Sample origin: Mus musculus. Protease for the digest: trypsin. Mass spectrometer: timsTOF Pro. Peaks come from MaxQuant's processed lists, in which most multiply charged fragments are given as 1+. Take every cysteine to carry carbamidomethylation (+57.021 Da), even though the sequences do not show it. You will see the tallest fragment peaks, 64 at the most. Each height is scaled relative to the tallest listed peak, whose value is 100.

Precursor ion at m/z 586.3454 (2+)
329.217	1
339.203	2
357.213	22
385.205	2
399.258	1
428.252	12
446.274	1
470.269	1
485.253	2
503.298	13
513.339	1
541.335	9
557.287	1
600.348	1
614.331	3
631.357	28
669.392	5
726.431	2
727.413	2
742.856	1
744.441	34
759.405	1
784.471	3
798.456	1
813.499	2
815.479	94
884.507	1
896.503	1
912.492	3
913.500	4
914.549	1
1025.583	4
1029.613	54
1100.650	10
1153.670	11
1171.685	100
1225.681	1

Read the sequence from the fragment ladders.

The 2+ precursor at m/z 586.3454 corresponds to a neutral mass of 1170.676 Da.

y series, read from the C-terminus, starting from water plus a proton (19.018):
y? 446.274: +427.256 = an unresolved gap
y? 503.298: +57.024 = G
y? 631.357: +128.059 = Q
y? 744.441: +113.084 = L/I
y? 815.479: +71.038 = A
y? 1029.613: +214.134 = a gap that could be L/I + T
y? 1100.650: +71.037 = A
Gap from the last y ion to MH+: 71.03 = A

The b ions, taken from the N-terminus, build up from a proton (1.007):
b? 357.213: +356.206 = an unresolved gap
b? 428.252: +71.039 = A
b? 541.335: +113.083 = L/I
b? 669.392: +128.057 = Q
b? 912.492: +243.100 = a gap that could be D + Q, or E + N, or G + W
b? 1025.583: +113.091 = L/I
Whole peptide (MH+, less water) minus the last b ion: 128.09 = K

The complement of y 446.274 lies 186.08 from b 912.492: W

What the steps support is AA[gap 214.134]ALQGWLK; they leave the rest open. I and L are not distinguished.

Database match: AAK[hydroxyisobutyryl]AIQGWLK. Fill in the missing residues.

214.134 Da is K[hydroxyisobutyryl], whose residues add up to 214.132.
The whole peptide comes to 1170.676 Da, against 1170.676 measured.

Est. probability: 0.90
Peaks accounted for: 329.217 a3, 339.203 b3-H2O, 357.213 b3, 399.258 int K[hydroxyisobutyryl]AI, 428.252 b4, 446.274 y3, 485.253 int IQGW, 503.298 y4, 513.339 a5, 541.335 b5, 614.331 y5-NH3, 631.357 y5, 669.392 b6, 727.413 y6-NH3, 744.441 y6, 798.456 y7-NH3, 815.479 y7, 912.492 b8, 1025.583 b9, 1029.613 y8, 1100.650 y9, 1171.685 precursor